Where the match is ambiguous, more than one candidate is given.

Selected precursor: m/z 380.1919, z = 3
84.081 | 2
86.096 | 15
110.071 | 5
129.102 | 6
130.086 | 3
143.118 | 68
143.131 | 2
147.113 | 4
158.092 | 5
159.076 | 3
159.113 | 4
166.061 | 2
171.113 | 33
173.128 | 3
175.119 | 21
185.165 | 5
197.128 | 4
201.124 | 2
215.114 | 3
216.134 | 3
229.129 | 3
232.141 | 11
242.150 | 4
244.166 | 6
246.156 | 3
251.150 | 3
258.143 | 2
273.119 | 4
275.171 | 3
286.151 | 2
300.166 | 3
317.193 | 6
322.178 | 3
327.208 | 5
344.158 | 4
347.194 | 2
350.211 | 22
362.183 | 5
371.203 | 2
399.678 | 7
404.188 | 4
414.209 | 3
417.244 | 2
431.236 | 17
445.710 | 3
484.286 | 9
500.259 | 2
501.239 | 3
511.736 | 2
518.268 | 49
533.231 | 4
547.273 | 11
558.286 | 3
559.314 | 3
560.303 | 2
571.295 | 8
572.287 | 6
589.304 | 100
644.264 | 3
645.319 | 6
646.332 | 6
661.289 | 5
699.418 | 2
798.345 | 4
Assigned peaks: 86.096 = immonium L/I; 110.071 = immonium H; 158.092 = y(1)-NH3; 175.119 = y(1); 215.114 = y(2)-NH3; 232.141 = y(2); 399.678 = y(7)++; 404.188 = y(4); 511.736 = y(9)-NH3++; 533.231 = y(5); 589.304 = b(5)-NH3; 644.264 = y(6)-NH3; 661.289 = y(6); 798.345 = y(7)
Rank 1: VQIHQEGN(deam)GR, probable, 95%
Elemental formula: C46H75N17O17
Share of listed intensity explained: 34%
Cleavages seen: 6 of 9
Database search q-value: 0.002
Residues whose order the peaks leave open: V1-I3, G7-N8

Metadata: Sample conditions: organism: Saccharomyces cerevisiae. The peptides come from proteins digested with trypsin. Fragmentation by HCD.